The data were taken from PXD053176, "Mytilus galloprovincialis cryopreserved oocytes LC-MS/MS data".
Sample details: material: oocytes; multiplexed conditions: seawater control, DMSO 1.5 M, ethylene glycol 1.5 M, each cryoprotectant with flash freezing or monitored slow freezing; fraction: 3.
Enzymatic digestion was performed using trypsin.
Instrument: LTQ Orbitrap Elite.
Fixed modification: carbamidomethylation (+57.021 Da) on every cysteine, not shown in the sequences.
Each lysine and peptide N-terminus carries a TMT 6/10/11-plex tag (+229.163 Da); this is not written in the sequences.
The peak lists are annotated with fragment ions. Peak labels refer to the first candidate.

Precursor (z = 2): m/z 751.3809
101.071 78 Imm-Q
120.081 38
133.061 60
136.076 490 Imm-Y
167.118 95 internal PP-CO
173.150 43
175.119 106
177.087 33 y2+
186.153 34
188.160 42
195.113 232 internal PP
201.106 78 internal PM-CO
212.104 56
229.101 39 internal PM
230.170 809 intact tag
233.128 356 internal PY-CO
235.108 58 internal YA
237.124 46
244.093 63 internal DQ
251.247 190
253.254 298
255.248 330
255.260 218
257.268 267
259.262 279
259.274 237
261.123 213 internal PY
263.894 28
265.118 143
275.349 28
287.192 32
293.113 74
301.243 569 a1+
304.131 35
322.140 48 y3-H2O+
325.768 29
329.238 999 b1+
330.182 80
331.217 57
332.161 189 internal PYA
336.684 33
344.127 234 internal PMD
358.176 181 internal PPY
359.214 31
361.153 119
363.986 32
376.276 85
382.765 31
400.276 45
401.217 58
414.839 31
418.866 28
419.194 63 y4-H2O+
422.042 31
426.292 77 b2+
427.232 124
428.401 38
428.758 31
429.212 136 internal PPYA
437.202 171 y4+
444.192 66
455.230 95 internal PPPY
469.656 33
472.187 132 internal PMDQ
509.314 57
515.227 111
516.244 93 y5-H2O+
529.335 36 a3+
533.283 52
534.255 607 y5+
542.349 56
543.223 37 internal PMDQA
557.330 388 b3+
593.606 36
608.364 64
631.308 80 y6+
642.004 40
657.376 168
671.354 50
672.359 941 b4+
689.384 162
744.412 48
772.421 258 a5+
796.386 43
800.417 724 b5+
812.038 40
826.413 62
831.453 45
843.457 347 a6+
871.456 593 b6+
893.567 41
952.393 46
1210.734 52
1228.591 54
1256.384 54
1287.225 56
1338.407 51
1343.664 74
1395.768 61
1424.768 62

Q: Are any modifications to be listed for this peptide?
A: No, there is none to report.

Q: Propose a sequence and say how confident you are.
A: VPMDQAPPPYAS
Estimated probability: 99%

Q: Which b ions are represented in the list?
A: b1, b2, b3, b4, b5 and b6.

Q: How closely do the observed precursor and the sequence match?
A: We calculate m/z 751.3816, so the error is -0.9 ppm.

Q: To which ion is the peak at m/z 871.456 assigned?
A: m/z 871.456 corresponds to b6+, i.e. the first 6 residues (VPMDQA), charge 1+.